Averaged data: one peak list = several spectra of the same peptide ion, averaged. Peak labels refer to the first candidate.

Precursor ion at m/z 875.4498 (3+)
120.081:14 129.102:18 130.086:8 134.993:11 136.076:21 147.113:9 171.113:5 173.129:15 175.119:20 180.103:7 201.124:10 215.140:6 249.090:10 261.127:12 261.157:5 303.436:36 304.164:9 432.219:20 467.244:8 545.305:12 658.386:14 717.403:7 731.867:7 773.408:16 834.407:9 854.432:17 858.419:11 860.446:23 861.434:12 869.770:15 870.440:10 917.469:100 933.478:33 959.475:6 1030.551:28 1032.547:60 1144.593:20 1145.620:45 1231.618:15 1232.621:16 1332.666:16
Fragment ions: y1+ 175.12, y2+ 304.16, y3+ 432.22, y4+ 545.31, y5+ 658.39, y6+ 773.41, y7+ 860.45, y8+ 917.47, y9+ 1030.55, y10+ 1144.59, y11+ 1231.62, y12+ 1332.67, b2+ 201.12, b7+ 834.41, b8+ 933.48, b8++ 467.24, b9+ 1032.55, b10+ 1145.62, b15++ 854.43, b13-H2O++ 731.87, a2+ 173.13, prec-NH3+++ 869.77, internal LG 171.11, internal M(ox)T 249.09, internal IM(ox) 261.13, imm F 120.08, y11+ iso1 1232.62
Likeliest peptide: TVDFRNTVVIM(ox)TSNLGSDLIQER (confidence 99%)
PTMs: oxidation on M11 | Monoisotopic mass: 2623.3276 Da | Cleavages seen: 17 of 22 | From protein: Chaperone protein ClpB (clpB, P63284) | Protein's organism: Escherichia coli | Order not shown by the fragments: T1-V2, D3-T7

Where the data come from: Material from Escherichia coli was analysed. Fragmentation | HCD.